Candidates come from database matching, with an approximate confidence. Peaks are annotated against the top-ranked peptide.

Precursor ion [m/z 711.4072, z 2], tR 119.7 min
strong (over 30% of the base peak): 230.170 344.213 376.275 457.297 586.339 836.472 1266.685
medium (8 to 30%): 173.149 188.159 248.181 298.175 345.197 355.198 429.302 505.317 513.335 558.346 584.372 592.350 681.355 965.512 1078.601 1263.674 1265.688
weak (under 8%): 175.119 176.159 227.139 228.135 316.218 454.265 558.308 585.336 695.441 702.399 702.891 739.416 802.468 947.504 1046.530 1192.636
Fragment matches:
376.275,y1 +K[TMT6plex]
505.317,y2 +E
592.350,y3 +S
739.416,y4 +F
836.472,y5 +P
965.512,y6 +E
1078.601,y7 +L
344.213,b1 +[TMT6plex]-N
457.297,b2 +L
586.339,b3 +E
1046.530,b7
947.504,y6-H2O
316.218,a1
429.302,a2
558.346,a3
702.399,parent-H2O^2
702.891,parent-NH3^2
230.170,tag ion
Likeliest peptide: [TMT6plex]-NLEPFSEK[TMT6plex] - almost certain
PTMs: a TMT 6/10/11-plex tag on the N-terminus and a TMT 6/10/11-plex tag on K8
Elemental formula: C59[13C]8H106N12[15N]2O19
Calculated mass: 1420.7968 Da
Precursor mass error: +2.2 ppm
Intensity explained: 69%
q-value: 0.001
Protein: Protein-glutamine gamma-glutamyltransferase 2 (TGM2, P21980)
Protein positions: 533-540
Measured neutral mass: 1420.800 Da
Specificity: one end was not made by the enzyme

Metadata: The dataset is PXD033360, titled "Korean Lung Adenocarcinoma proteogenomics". Organism: Homo sapiens. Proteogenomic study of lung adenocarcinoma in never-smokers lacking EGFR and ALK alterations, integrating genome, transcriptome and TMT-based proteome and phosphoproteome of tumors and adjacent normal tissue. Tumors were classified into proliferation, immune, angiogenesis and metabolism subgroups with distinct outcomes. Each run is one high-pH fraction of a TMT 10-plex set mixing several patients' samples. Conditions of this sample: material: lung tissue; clinical group: never-smoker lung adenocarcinoma without EGFR or ALK alteration; extract: tryptic peptides, high-pH reversed-phase fraction, global proteome; fraction: 12. Digestion enzyme: trypsin. Which instrument and fragmentation? Q Exactive and HCD.